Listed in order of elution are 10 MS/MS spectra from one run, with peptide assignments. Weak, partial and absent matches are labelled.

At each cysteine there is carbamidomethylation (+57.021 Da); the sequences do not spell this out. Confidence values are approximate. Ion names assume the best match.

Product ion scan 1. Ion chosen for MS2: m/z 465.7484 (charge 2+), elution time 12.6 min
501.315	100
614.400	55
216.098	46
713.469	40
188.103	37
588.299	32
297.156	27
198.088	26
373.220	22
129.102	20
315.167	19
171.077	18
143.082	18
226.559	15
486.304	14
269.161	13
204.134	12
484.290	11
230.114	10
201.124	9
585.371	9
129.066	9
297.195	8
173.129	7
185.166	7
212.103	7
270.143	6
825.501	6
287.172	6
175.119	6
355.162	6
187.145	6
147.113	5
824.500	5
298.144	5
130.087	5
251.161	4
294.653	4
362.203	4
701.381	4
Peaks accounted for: 129.066: b2; 129.102: y1-H2O; 130.087: y1-NH3; 147.113: y1; 212.103: b3-H2O; 230.114: b3; 294.653: y5^2; 362.203: y3; 588.299: y5; 701.381: y6
Possible identities: {"AGTLPEQSK": 0.90}
Molecular formula: C39H67N11O15
Intensity explained: 15%
Bond coverage: 5 of 8

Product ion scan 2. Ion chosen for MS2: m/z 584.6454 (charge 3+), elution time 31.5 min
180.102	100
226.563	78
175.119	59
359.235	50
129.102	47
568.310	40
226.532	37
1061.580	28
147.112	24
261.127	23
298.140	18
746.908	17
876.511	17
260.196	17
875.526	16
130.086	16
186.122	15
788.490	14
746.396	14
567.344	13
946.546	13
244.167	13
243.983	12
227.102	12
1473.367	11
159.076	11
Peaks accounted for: 129.102: y1-H2O; 130.086: y1-NH3; 147.112: y1; 244.167: y4^2; 260.196: y2; 261.127: b2; 746.396: y15^2; 788.490: y7; 875.526: y8; 946.546: y9; 1061.580: y10
Possible identities: {"IM(+15.99)SASGKDASSTLQVIK": 0.99}
Molecular formula: C73H130N20O27S
Intensity explained: 31%
Bond coverage: 8 of 16

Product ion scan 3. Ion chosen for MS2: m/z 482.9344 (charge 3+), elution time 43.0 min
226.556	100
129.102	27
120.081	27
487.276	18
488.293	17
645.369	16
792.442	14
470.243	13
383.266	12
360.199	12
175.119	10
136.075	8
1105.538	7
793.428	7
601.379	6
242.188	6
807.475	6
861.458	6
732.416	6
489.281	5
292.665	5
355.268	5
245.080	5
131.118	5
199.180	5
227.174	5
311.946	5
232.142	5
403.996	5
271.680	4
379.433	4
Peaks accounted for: 120.081: immonium F; 175.119: y1; 242.188: b2; 292.665: b5^2; 470.243: b4-NH3; 487.276: b4; 645.369: y6; 792.442: y7
Possible identities: {"KIMNPAFSAAQLR": 0.99}
Molecular formula: C64H107N19O17S
Intensity explained: 29%
Bond coverage: 6 of 12

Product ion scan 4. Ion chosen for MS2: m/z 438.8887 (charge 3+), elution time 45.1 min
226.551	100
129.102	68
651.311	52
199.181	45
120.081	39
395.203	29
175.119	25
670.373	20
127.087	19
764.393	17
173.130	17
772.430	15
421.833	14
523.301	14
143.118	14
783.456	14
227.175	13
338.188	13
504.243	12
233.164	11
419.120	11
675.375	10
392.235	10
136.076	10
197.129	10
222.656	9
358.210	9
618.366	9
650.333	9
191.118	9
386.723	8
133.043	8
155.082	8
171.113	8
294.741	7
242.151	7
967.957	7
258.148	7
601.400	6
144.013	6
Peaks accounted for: 120.081: immonium F; 133.043: a1; 136.076: immonium Y; 175.119: y1; 392.235: y6^2; 395.203: y3; 419.120: b3; 523.301: y4; 670.373: y5; 783.456: y6
Possible identities: {"CEEILFKYGR": 0.99}
Molecular formula: C59H91N15O17S
Intensity explained: 25%
Bond coverage: 6 of 9

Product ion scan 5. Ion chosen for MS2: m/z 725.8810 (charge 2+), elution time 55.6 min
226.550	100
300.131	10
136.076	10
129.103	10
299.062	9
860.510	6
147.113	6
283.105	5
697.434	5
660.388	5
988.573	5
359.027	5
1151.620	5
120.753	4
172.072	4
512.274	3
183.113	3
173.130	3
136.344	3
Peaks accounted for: 129.103: y1-H2O; 136.076: immonium Y; 147.113: y1; 172.072: b2; 283.105: b3-NH3; 300.131: b3; 660.388: y6; 860.510: y8; 988.573: y9; 1151.620: y10
Possible identities: {"NGQYQSLDLTIAK": 0.99}
Molecular formula: C63H103N17O22
Intensity explained: 32%
Bond coverage: 6 of 12

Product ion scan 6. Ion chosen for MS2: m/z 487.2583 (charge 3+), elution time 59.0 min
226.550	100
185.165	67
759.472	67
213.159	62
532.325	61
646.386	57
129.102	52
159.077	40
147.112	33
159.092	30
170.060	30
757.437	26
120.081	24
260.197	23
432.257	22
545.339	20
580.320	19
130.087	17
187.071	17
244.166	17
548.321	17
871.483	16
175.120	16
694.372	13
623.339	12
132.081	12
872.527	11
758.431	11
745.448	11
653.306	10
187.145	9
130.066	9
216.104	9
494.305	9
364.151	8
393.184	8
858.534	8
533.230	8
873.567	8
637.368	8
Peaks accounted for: 120.081: immonium F; 129.102: y1-H2O; 130.087: y1-NH3; 147.112: y1; 260.197: y2; 623.339: y5; 653.306: b6; 694.372: y6
Possible identities: {"GIHPTM(+15.99)IAESFLK": 0.90}
Molecular formula: C66H106N16O19S
Intensity explained: 18%
Bond coverage: 5 of 12

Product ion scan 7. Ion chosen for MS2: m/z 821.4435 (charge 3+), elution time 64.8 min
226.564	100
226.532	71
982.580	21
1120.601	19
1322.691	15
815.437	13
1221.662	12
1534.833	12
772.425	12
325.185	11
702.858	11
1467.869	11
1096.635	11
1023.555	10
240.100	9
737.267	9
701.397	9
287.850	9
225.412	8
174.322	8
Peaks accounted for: 240.100: b2-NH3; 702.858: y12-NH3^2; 815.437: precursor-H2O^3; 1023.555: y8; 1120.601: y9; 1221.662: y10; 1322.691: y11; 1534.833: y13
Possible identities: {"QQISETQIIVTTPEKYDVITR": 0.90}
Molecular formula: C108H180N28O37
Intensity explained: 27%
Bond coverage: 5 of 20

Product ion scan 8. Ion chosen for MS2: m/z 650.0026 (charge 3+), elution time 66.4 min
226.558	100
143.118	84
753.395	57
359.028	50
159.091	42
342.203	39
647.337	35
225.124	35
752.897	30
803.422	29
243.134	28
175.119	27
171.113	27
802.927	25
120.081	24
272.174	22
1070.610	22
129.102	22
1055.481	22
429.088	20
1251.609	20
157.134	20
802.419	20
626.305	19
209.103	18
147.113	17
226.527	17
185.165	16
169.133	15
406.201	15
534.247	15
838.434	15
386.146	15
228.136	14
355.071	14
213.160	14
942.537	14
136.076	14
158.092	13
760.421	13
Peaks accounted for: 158.092: a2; 159.091: immonium W; 175.119: y1; 272.174: y2; 626.305: y11^2; 1055.481: y9; 1251.609: y11
Possible identities: {"NAWIVLPVTGETEHEPR": 0.90}
Molecular formula: C87H134N24O27
Intensity explained: 16%
Bond coverage: 4 of 16

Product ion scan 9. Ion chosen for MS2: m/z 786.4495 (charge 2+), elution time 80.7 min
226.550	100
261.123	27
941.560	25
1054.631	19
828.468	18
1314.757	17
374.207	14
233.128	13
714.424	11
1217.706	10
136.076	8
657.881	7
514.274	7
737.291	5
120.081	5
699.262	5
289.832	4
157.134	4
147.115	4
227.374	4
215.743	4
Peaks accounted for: 136.076: immonium Y; 374.207: int(PYL); 657.881: y12^2; 714.424: y7; 828.468: y8; 941.560: y9; 1054.631: y10; 1217.706: y11; 1314.757: y12
Possible identities: {"GTVPYLLNGNILAAR": 0.90}
Molecular formula: C71H118N20O20
Intensity explained: 41%
Bond coverage: 6 of 14

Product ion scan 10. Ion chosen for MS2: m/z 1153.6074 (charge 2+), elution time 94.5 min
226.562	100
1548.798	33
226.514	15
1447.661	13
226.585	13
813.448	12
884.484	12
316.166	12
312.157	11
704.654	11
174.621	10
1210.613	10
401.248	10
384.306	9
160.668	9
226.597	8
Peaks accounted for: 312.157: b3-H2O; 316.166: int(PAF); 813.448: y9; 884.484: y10; 1210.613: y12; 1548.798: y15
Possible identities: {"ISELPAFPIQYYAGPGGVEGLK": 0.60}

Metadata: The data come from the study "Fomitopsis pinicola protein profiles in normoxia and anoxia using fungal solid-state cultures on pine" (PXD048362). The sample was obtained from Fomitopsis pinicola. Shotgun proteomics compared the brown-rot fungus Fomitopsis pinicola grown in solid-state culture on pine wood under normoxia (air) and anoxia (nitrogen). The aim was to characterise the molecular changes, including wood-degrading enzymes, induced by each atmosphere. Protein cleavage by trypsin. The experiment used Orbitrap Exploris 480 as its mass spectrometer.